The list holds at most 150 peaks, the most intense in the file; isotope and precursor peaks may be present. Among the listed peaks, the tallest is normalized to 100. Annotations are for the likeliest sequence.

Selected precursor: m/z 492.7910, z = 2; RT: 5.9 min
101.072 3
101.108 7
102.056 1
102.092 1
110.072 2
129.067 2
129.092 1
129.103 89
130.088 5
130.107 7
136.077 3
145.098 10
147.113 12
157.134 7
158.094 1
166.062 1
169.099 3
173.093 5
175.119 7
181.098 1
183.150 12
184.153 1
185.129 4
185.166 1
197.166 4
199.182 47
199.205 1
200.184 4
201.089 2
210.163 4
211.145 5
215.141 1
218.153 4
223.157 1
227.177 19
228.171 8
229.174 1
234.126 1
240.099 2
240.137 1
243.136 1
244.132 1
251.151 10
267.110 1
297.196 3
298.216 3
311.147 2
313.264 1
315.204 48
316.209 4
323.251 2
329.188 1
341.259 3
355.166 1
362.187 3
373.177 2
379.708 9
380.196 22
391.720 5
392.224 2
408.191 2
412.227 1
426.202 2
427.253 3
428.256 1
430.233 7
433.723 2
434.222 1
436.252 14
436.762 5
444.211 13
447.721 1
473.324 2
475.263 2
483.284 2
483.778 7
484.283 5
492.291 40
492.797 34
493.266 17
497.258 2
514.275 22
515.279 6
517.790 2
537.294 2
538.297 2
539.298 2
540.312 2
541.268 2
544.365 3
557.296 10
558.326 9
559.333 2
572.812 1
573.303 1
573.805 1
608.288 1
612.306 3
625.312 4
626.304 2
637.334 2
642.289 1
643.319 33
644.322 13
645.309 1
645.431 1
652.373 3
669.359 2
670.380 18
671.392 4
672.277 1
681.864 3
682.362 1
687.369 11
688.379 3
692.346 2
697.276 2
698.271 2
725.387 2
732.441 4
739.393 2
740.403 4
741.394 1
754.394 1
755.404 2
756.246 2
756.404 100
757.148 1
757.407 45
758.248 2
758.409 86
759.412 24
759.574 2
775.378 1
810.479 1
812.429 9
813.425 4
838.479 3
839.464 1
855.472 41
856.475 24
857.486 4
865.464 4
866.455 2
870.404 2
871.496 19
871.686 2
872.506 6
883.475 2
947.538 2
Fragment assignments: 129.103 (y1-H2O), 758.409 (y7), 315.204 (y3), 199.182 (a2), 759.412 (y7 13C), 871.496 (y8), 227.177 (b2), 670.380 (b6), 436.252 (y8^2), 444.211 (int. AEKD), 147.113 (y1), 687.369 (y6), 558.326 (y5), 379.708 (y7^2), 130.107 (y1-H2O 13C), 483.778 (prec-H2O^2), 101.108 (K immonium), 430.233 (y4), 872.506 (y8 13C), 130.088 (y1-NH3), 484.283 (prec-H2O^2 13C), 316.209 (y3 13C), 740.403 (y7-H2O), 200.184 (a2 13C), 218.153 (y2), 427.253 (b4), 838.479 (b8), 652.373 (b6-H2O), 297.196 (y3-H2O), 298.216 (b3), 373.177 (int. EKD), 669.359 (y6-H2O), 540.312 (y5-H2O), 559.333 (y5 13C), 102.056 (E immonium), 412.227 (y4-H2O), 355.166 (int. EKD-H2O), 428.256 (b4 13C), 741.394 (y7-NH3), 810.479 (a8)
Possible peptides:
1) ILAEKDPAK | 99%
Bonds covered: 8 of 8; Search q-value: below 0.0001; Order not shown by the fragments: none

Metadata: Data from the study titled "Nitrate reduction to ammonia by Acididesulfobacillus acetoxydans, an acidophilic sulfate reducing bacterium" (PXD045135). This sample is of Acididesulfobacillus acetoxydans origin. Sample details: strain: DSM 29876; material: cells; medium: anoxic basal medium with glycerol and yeast extract; time: mid-exponential phase; treatment: nitrate as electron acceptor (20 mM nitrate). The enzyme used for digestion was trypsin. The instrument in this experiment was Orbitrap Exploris 480; ions were fragmented by HCD.